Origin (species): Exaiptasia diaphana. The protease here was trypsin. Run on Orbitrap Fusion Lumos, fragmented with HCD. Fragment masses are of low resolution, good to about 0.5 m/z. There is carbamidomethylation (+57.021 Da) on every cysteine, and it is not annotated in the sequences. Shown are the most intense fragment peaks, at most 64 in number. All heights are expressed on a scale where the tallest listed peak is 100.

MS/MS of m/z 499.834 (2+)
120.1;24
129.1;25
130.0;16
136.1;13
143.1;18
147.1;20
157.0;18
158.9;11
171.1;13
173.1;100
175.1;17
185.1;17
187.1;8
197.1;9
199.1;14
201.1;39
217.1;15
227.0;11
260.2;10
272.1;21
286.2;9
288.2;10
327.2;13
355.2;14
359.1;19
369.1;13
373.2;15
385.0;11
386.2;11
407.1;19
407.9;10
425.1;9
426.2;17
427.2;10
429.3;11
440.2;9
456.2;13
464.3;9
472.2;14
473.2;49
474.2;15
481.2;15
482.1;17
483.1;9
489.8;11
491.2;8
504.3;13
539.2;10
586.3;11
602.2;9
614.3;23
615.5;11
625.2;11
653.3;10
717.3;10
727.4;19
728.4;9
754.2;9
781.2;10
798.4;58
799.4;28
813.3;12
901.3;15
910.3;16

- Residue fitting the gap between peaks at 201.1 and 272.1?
  Measured gap 71.0 versus residue mass 71.0: a match to alanine (A).

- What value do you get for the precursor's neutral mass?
  (m/z − 1.00728) × 2 = 997.653 Da.

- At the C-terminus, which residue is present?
  Lysine, K.

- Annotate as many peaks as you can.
  * 147.1 = y1 +K
* 260.2 = y2 +I
* 373.2 = y3 +I
* 472.2 = y4 +V
* 614.3 = y6 +AA
* 727.4 = y7 +L
* 798.4 = y8 +A
* 201.1 = b2 +SI
* 272.1 = b3 +A
* 456.2 = b5 +LA
* 355.2 = y3-H2O
* 173.1 = a2
* 615.5 = y6 isotope
* 728.4 = y7 isotope
* 799.4 = y8 isotope

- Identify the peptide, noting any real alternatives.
  SIALAAVIIK
How sure: very high, 99%

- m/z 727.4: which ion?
  m/z 727.4 is labelled y7, which refers to the last 7 residues (LAAVIIK), charge 1+.

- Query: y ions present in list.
  y1, y2, y3, y4, y6, y7 and y8.

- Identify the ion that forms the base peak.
  At m/z 173.1 the ion is a2, which denotes the first 2 residues (SI), charge 1+, minus CO.